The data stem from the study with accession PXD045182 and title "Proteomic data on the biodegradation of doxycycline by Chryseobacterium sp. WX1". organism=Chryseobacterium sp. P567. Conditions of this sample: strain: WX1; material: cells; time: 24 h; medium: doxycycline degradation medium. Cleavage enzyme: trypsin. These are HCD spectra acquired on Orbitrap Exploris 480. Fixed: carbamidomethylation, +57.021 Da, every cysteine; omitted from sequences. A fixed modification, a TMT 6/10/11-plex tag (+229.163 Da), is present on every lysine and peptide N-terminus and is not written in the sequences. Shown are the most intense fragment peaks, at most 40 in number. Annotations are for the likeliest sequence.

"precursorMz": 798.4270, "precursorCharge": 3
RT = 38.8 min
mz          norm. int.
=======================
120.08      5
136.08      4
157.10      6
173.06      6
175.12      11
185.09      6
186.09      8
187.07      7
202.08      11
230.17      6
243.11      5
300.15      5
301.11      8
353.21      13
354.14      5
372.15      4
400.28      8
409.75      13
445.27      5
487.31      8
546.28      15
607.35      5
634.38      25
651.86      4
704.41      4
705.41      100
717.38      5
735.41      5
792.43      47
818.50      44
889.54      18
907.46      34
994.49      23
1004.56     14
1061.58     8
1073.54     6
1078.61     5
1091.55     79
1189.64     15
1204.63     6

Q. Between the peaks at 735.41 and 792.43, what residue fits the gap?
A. They sit 57.02 apart, and that matches glycine (G) (residue mass 57.02).

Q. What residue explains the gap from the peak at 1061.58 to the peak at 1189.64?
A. The match is glutamine (Q): gap 128.06, residue mass 128.06.

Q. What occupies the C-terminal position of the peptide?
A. R, arginine.

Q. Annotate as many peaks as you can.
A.
y1 175.12
y5 607.35
y7 735.41
y8 792.43
y9 907.46
y10 994.49
y11 1091.55
y11++ 546.28
y12 1204.63
b2 400.28
b3 487.31
b4 634.38
b5 705.41
b6 818.50
b7 889.54
b8 1004.56
b9 1061.58
b10 1189.64
y11-H2O 1073.54
int(PS-CO) 157.10
int(DG) 173.06
int(PS) 185.09
int(GQ) 186.09
int(AD) 187.07
int(GGAG) 243.11
int(IAD) 300.15
int(DGQ) 301.11
int(ADGQ) 372.15
imm F 120.08
imm Y 136.08
intact tag 230.17

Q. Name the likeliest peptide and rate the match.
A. AVSFAIADGQLPSN(deam)GGAGYVIR (near certain)

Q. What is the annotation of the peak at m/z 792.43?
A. That peak, m/z 792.43, is y8: the last 8 residues (GGAGYVIR), charge 1+.